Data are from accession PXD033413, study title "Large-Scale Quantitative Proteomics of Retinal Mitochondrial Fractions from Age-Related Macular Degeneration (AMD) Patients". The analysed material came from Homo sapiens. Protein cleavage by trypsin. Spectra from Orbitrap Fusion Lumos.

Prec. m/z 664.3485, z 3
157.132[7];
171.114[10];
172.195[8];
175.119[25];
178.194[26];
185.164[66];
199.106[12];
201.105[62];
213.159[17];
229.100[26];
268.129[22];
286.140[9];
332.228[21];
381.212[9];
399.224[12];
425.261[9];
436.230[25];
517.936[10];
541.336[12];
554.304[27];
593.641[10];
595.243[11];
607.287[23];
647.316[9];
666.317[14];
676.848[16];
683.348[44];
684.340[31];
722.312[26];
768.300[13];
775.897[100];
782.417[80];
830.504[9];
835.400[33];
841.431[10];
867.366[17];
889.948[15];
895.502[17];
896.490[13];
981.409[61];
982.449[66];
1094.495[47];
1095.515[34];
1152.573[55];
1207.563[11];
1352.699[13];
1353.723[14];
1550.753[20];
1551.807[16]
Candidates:
  VLPMPTSIGIFLDC[+57.0215]DKGK (firm)
Modifications: carbamidomethylation on C14 | Error: -1.5 ppm | Explained intensity: 36% | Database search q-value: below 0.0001 | Protein: E3 ubiquitin-protein ligase TRIM36 (TRIM36, Q9NQ86) | Organism: Homo sapiens | Precursor neutral mass: 1990.024 Da | Order not fixed by the main ion series: V1-L2, P5-T6, S7-I8, I10-F11, C14-D15, K16-K18
Fragment ions: 332.228 y3, 607.287 y5, 722.312 y6, 835.400 y7, 1152.573 y10, 1352.699 y12, 676.848 y12²⁺, 775.897 y14²⁺, 841.431 y15²⁺, 889.948 y16²⁺, 213.159 b2, 896.490 b9, 185.164 a2, 268.129 int(PTS-H2O), 286.140 int(PTS), 399.224 int(PTSI)